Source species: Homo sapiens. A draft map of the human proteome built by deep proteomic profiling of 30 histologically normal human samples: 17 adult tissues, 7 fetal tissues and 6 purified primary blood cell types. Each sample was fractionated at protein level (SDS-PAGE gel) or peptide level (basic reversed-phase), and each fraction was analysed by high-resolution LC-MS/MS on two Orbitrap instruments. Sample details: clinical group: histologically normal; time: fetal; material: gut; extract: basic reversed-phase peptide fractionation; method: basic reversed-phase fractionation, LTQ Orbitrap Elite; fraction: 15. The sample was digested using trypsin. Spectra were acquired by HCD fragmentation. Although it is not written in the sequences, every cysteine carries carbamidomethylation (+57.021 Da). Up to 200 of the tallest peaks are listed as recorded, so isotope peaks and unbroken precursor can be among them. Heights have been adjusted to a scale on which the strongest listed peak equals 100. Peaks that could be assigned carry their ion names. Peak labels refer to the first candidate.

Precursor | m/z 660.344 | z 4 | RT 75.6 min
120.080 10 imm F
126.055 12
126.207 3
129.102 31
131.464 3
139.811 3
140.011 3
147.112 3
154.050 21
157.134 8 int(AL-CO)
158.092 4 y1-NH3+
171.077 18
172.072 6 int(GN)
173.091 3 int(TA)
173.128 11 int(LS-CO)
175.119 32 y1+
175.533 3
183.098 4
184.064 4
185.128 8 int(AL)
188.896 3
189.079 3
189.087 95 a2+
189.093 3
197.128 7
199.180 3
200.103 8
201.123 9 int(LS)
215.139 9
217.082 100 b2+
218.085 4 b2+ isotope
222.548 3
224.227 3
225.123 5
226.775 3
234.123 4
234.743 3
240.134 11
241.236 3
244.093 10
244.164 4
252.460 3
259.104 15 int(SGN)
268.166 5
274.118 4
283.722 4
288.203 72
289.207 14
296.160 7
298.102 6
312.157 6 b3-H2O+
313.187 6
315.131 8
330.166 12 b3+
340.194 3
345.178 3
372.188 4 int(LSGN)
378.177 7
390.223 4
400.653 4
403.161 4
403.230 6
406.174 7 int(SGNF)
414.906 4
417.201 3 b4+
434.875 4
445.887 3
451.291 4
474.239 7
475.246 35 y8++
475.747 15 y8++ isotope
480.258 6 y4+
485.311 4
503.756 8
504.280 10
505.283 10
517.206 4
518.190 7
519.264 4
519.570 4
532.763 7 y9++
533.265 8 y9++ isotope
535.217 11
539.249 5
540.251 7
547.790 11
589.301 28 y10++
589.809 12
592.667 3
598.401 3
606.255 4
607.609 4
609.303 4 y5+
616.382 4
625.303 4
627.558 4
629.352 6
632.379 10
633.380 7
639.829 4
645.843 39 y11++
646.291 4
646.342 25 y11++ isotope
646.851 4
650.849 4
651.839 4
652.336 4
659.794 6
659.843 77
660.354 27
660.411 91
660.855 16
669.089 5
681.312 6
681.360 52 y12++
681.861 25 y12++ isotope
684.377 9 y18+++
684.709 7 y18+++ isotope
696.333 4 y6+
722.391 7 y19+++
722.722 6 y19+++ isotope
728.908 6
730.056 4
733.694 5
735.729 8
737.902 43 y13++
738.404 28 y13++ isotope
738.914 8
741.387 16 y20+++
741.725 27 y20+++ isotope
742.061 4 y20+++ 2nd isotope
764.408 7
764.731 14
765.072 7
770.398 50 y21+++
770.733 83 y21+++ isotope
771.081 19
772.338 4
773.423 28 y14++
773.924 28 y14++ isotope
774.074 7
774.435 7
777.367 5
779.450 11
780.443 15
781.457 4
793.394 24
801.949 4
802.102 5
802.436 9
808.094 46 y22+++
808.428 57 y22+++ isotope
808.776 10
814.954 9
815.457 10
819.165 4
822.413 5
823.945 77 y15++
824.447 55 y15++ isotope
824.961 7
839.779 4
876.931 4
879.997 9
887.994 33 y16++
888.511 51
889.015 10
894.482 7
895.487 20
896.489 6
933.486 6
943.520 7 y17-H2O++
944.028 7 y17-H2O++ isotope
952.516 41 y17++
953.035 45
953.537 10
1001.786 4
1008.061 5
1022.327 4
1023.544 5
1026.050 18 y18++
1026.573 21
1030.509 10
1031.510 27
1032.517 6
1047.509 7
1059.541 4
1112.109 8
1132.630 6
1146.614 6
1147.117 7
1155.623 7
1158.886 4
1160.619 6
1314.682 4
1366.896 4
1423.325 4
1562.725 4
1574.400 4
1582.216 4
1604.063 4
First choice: SELSGNFEKTALALLDRPSEYAAR
Estimated probability: 99%
Not ruled out: none found
Modifications: none; Intensity explained: 49%; Cleavages seen: 19 of 23; Protein: Annexin A13 (ANXA13, P27216); Position in protein: 70-93; Measured neutral mass: 2637.347 Da